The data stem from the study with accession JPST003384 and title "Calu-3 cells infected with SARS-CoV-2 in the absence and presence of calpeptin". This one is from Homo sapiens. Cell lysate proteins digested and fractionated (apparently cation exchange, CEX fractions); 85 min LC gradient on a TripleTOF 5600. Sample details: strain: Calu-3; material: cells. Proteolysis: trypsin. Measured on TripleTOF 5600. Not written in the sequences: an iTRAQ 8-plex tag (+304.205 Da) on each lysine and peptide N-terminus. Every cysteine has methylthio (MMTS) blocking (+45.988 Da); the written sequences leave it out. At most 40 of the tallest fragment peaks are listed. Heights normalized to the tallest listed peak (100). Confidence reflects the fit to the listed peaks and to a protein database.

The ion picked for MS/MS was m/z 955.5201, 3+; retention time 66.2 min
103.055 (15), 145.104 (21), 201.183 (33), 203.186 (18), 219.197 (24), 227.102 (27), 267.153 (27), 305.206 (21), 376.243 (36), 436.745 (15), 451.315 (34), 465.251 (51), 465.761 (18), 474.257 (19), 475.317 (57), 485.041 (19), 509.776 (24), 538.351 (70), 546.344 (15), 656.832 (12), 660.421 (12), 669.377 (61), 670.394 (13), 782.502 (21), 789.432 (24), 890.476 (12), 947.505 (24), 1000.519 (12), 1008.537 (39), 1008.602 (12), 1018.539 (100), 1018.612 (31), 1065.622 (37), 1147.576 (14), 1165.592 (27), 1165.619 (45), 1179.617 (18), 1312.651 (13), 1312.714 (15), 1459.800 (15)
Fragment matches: 1018.54 b8, 538.35 y2, 669.38 y3, 475.32 b2, 1165.62 b9, 376.24 b1, 451.32 y1, 789.43 b5, 947.51 b7, 1179.62 y8, 546.34 b3, 1147.58 b9-H2O, 1312.65 b10, 890.48 b6, 1000.52 b8-H2O
Matches:
1. AVANETGAFFFLINGPEIMSK, 0.99
Modified residues: only the fixed ones
Calculated mass: 2863.5404 Da
Intensity explained: 48%
Backbone bonds with an ion: 13 of 20
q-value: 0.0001
Protein match: Transitional endoplasmic reticulum ATPase (VCP, P55072)
Residues: 257-277
Order not shown by the fragments: N4-E5, F11-I13, N14-I18